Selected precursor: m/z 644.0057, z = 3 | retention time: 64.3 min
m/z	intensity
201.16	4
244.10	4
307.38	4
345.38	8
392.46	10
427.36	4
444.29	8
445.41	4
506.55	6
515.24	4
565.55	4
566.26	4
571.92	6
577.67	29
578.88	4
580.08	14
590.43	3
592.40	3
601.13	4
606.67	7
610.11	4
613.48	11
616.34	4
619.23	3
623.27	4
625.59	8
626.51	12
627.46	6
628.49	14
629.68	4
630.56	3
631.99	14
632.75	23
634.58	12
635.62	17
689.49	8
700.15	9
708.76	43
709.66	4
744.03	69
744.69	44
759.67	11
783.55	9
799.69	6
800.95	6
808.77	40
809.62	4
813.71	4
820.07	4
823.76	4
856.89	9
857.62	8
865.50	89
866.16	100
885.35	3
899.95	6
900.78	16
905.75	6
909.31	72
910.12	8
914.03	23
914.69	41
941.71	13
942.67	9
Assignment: LSNEAQEFLDGLPNKVR [firm, 99%]
Modifications: none | Formula: C84H136N24O28 | Mass error: -0.2 ppm | Cleavages seen: 9 of 16 | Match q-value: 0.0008 | Protein: Type II toxin-antitoxin system RelE/ParE family toxin (GAN91_28035, A0A6I0MLL3)
Matched peaks:
mz,ion
201.16,b2
392.46,y7^2
444.29,b4
506.55,y9^2
515.24,b5
577.67,y15^3
580.08,y10^2
613.48,y5
708.76,y12^2
744.03,y13^2
783.55,y7
808.77,y14^2
865.50,y15^2
909.31,y16^2

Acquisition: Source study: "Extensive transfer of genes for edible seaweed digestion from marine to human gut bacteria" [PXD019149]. Organism of origin: Bacteroides thetaiotaomicron. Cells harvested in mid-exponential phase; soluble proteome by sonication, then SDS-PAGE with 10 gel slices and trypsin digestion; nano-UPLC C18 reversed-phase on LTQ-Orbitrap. The sample: strain: 3731. Peptides were generated by digestion with trypsin. MS instrument: LTQ Orbitrap Classic | fragmentation: CID. Low-resolution MS/MS; allow 0.5 m/z on fragment masses.